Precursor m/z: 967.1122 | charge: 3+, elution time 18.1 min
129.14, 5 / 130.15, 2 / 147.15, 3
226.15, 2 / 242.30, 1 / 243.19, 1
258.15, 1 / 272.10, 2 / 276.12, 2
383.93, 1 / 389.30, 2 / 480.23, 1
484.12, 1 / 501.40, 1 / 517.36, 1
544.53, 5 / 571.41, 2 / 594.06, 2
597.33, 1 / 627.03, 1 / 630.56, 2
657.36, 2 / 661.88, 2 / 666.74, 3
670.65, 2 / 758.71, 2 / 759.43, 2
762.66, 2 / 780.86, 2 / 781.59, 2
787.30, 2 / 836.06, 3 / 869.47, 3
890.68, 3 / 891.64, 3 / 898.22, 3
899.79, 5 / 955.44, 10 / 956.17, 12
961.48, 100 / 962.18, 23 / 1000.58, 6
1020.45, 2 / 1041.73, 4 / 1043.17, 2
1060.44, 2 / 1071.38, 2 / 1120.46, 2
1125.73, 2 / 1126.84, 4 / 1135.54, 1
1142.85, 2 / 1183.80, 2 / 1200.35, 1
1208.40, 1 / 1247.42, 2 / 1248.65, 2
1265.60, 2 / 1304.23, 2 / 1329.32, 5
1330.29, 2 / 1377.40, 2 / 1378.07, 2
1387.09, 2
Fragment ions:
mz,ion
147.15,y1
389.30,y3
1000.58,y8
544.53,y9++
666.74,y11++
1041.73,y17++
1329.32,y23++
129.14,y1-H2O
955.44,y16-NH3++
956.17,b9-H2O
1120.46,b10-NH3
961.48,precursor-H2O+++
Proposed peptides:
1) QNGSNDSDRYSDNDEDSKIELKLEK | high, 99%
Mods: none
Elemental formula: C117H187N35O51
Theoretical neutral mass: 2898.3115 Da
Intensity explained: 57%
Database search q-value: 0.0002
From protein: Lamina-associated polypeptide 2, isoforms beta/delta/epsilon/gamma (Tmpo, Q61029)

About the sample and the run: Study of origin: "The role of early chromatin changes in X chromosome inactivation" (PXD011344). The sample under study is from Mus musculus. The study examines the order of chromatin and transcription changes during X chromosome loss of activity, induced by doxycycline-driven Xist expression in female mouse embryonic stem cells. To find HDAC3 interaction partners, anti-FLAG immunoprecipitations from endogenously 3xFLAG-tagged HDAC3 cells were compared with untagged parental cells by label-free mass spectrometry, in five replicates each. Sample conditions: strain: TX1072 female embryonic stem cell line or derived clone; material: embryonic stem cell nuclear extract; extract: anti-FLAG immunoprecipitation, on-bead digest. Protease: trypsin. The spectra come from Orbitrap Fusion, and fragmentation was by HCD. The fragment scans are low resolution (about ±0.5 m/z).